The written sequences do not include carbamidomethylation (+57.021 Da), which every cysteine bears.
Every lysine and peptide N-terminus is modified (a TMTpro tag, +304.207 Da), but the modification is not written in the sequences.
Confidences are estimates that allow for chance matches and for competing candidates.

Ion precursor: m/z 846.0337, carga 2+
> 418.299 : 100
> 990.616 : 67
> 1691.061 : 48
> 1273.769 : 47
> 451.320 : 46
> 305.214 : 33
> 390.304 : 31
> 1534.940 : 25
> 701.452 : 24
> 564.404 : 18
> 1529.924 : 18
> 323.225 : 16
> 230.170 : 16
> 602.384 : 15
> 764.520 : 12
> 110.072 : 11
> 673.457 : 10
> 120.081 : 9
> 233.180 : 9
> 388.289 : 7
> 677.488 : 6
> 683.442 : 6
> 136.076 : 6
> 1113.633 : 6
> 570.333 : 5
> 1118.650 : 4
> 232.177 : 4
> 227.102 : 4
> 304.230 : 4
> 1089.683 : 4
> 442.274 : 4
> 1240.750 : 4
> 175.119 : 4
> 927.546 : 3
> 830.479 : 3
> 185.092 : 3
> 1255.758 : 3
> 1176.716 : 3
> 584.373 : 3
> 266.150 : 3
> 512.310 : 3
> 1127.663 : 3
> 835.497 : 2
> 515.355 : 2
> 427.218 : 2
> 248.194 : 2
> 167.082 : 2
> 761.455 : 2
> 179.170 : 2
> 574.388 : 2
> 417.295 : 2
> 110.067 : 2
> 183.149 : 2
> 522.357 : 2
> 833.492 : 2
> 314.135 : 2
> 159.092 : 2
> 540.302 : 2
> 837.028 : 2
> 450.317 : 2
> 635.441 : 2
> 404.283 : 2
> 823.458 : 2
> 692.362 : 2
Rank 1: LPSVPESLLK (99%)
Error: +0.1 ppm | Bonds covered: 8 of 9 | Taxon: Python bivittatus | Neutral mass: 1690.053 Da | Residues the ladder does not order: P5-E6
Fragment ions: 451.320 -> y1; 564.404 -> y2; 677.488 -> y3; 764.520 -> y4; 990.616 -> y6; 1089.683 -> y7; 1176.716 -> y8; 1273.769 -> y9; 418.299 -> b1; 515.355 -> b2; 602.384 -> b3; 701.452 -> b4; 927.546 -> b6; 1127.663 -> b8; 1240.750 -> b9; 1255.758 -> y9-H2O; 584.373 -> b3-H2O; 683.442 -> b4-H2O; 390.304 -> a1; 574.388 -> a3; 673.457 -> a4; 837.028 -> precursor-H2O++; 1691.061 -> precursor; 167.082 -> int(PS-H2O); 185.092 -> int(PS); 227.102 -> int(PE); 314.135 -> int(PES); 427.218 -> int(PESL); 540.302 -> int(PESLL); 305.214 -> intact tag

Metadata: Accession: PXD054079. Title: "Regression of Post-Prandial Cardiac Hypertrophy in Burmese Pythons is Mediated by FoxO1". Species: Python bivittatus. Experimental condition: material: heart ventricle tissue; mixed: pooled feeding timepoints (TMT multiplex). Cleaved with trypsin. The instrument was Q Exactive HF-X. These are deconvoluted peaks, so an ion of higher charge, the precursor included, can appear at its 1+ m/z.